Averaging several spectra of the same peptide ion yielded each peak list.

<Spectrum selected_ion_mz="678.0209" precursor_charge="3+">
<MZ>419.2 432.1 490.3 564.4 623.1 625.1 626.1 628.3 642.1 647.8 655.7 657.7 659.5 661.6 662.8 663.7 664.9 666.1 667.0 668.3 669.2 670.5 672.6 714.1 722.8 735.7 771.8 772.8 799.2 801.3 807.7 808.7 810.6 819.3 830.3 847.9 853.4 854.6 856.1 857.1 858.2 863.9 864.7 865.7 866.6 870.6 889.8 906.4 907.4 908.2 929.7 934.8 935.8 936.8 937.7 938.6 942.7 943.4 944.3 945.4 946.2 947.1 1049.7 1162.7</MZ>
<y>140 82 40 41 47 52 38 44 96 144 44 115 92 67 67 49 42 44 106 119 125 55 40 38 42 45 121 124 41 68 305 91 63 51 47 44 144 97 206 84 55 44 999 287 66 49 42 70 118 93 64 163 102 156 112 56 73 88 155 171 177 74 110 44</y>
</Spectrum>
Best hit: [iTRAQ8plex]-NAGQITC[Carbamidomethyl]LPGQRPC[Carbamidomethyl]R
Probability correct: 0.99
PTMs: an iTRAQ 8-plex tag on the N-terminus, carbamidomethylation on C7 and carbamidomethylation on C14
Molecular formula: C76[13C]7H142N29[15N]O25S2
Matched intensity: 18%
Bond coverage: 6 of 14
Protein match: GDSL esterase/lipase At1g29670 (At1g29670, Q9C7N4)
Protein positions: 304-318
Organism: Arabidopsis thaliana
Residues the ladder does not order: G3-C7, P9-R12, P13-C14
Peak labels: 419.2: b1, 432.1: y3, 490.3: b2, 771.8: y13(2+), 807.7: y14(2+), 853.4: y7-17, 854.6: y7-17+i, 870.6: y7, 929.7: b14(2+), 1049.7: b7, 1162.7: b8

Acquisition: The specimen is from Arabidopsis thaliana. Which fragmentation method? CID. MS2 resolution: low (0.5 m/z tolerance).